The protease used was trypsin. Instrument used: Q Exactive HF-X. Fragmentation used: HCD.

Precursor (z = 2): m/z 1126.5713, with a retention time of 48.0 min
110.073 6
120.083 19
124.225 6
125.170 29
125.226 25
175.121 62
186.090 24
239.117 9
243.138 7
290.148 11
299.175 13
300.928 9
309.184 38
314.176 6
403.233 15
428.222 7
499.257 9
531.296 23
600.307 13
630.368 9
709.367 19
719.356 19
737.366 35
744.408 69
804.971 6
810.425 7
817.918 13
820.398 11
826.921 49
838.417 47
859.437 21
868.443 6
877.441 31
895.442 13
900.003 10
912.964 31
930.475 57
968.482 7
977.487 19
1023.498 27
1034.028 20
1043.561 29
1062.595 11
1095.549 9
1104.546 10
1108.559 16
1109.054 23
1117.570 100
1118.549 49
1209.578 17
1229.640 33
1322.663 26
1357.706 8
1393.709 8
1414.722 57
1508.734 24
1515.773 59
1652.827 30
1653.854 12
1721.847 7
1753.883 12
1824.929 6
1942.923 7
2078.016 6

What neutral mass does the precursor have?
2251.128 Da = 2 × (m/z − 1.00728).

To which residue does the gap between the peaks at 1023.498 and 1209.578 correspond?
Observed 186.080, residue mass 186.079, matched to tryptophan (W).

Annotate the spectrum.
{"175.12": "y1", "290.15": "y2", "403.23": "y3", "531.30": "y4", "630.37": "y5", "744.41": "y6", "859.44": "y7", "930.48": "y8", "1043.56": "y9", "1229.64": "y10", "1357.71": "y11", "1414.72": "y12", "1515.77": "y13", "1652.83": "y14", "826.92": "y14 2+", "1753.88": "y15", "877.44": "y15 2+", "1824.93": "y16", "912.96": "y16 2+", "977.49": "y17 2+", "1034.03": "y18 2+", "186.09": "b2", "299.18": "b3", "428.22": "b4", "499.26": "b5", "600.31": "b6", "737.37": "b7", "838.42": "b8", "895.44": "b9", "1023.50": "b10", "1209.58": "b11", "1322.66": "b12", "1393.71": "b13", "1508.73": "b14", "1721.85": "b16", "2078.02": "b19", "817.92": "y14-H2O 2+", "868.44": "y15-H2O 2+", "968.48": "y17-H2O 2+", "719.36": "b7-H2O", "820.40": "b8-H2O", "709.37": "a7", "810.43": "a8", "1117.57": "p-H2O 2+", "239.12": "TH internal", "243.14": "LE internal", "314.18": "LEA internal", "110.07": "Imm-H"}

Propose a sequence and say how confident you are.
GQLEATHTGQWIADNVQLDR
P(correct): 99%